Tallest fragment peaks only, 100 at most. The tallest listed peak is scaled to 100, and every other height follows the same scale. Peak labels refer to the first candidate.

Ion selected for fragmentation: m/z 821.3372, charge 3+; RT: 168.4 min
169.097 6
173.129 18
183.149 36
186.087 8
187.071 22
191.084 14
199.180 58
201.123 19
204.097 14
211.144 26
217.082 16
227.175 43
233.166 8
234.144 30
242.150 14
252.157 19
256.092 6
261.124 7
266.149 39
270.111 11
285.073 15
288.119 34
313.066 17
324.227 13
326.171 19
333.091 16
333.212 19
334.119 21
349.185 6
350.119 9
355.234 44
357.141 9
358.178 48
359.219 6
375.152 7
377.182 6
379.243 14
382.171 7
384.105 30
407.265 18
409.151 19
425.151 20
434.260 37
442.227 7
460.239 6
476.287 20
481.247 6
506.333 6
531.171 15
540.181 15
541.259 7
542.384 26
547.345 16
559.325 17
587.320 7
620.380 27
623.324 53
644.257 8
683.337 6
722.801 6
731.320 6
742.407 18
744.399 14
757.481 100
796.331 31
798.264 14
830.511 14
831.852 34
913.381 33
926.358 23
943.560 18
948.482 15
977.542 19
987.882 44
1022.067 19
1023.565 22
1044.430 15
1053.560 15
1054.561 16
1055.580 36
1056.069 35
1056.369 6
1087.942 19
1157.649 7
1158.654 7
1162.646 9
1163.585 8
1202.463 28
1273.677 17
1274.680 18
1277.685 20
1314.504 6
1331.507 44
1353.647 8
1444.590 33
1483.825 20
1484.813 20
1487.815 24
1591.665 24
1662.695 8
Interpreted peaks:
270.11	b3-18
288.12	b3
350.12	internal SLC[Methylthio]
357.14	b4-18
375.15	b4
384.11	internal C[Methylthio]YA
425.15	y3
531.17	internal C[Methylthio]YAF
540.18	y4
722.80	y11^2+
796.33	y12^2+
798.26	y6
831.85	y13^2+
913.38	y14^2+
926.36	y7
987.88	y15^2+
1044.43	y16^2+
1087.94	y17^2+
1202.46	y9
1331.51	y10
1444.59	y11
1591.67	y12
1662.70	y13
Leading candidate: TGESLC[Methylthio]YAFIEFEKEEDC[Methylthio]EK
Match confidence: almost certain
Competing matches: none
Intensity explained: 26%; Bonds covered: 13 of 19; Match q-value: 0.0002; Protein's organism: Homo sapiens; Neutral mass: 2460.990 Da; Stretches of unproven order: T1-E3, F12-E13, C18-K20

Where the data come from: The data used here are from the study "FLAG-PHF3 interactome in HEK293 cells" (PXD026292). Source species: Homo sapiens. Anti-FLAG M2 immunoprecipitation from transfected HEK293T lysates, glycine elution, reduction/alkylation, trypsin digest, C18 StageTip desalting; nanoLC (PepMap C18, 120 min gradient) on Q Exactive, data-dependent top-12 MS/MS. Conditions of this sample: strain: HEK293T; material: cells (anti-FLAG immunoprecipitate); time: 48 h after transfection; extract: glycine eluate, trypsin digest. Protease: trypsin. Instrument = Q Exactive; fragmentation = HCD.